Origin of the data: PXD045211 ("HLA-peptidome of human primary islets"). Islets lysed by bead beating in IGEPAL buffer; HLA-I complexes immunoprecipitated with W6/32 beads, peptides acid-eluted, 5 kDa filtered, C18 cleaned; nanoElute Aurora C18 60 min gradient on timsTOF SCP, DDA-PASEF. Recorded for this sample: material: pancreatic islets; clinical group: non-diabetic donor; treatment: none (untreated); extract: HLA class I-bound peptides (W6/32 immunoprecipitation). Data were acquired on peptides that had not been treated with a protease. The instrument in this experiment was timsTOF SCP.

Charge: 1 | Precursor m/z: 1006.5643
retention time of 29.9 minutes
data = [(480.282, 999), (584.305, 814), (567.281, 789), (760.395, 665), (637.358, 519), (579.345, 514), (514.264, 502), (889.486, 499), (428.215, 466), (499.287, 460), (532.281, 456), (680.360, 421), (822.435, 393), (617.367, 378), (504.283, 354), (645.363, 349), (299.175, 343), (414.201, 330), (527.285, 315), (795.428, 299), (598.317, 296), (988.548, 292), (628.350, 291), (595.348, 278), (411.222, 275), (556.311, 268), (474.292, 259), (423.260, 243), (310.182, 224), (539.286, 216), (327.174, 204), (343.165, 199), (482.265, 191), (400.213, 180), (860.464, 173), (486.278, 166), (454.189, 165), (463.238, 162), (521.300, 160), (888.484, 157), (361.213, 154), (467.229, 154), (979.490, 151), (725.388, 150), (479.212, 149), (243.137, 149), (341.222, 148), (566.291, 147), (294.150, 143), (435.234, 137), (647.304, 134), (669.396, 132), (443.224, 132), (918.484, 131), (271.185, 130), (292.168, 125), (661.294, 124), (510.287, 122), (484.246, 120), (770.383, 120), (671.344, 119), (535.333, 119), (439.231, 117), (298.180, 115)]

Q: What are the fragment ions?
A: 310.182 y2, 423.260 y3, 480.282 y4, 579.345 y5, 822.435 y7, 299.175 b3, 428.215 b4, 527.285 b5, 584.305 b6, 860.464 b8, 292.168 y2-18, 918.484 y8-17, 566.291 b6-18, 567.281 b6-17, 680.360 b7-17, 499.287 a5, 556.311 a6, 988.548 p-18, 343.165 int. NEV

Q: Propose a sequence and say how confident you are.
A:
1. ALNEVGIYK (prob. 0.99)

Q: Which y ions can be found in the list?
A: y2, y3, y4, y5 and y7.

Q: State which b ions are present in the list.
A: b3, b4, b5, b6 and b8.

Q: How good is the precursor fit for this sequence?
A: The theoretical m/z is 1006.5568, which gives an error of +7.5 ppm.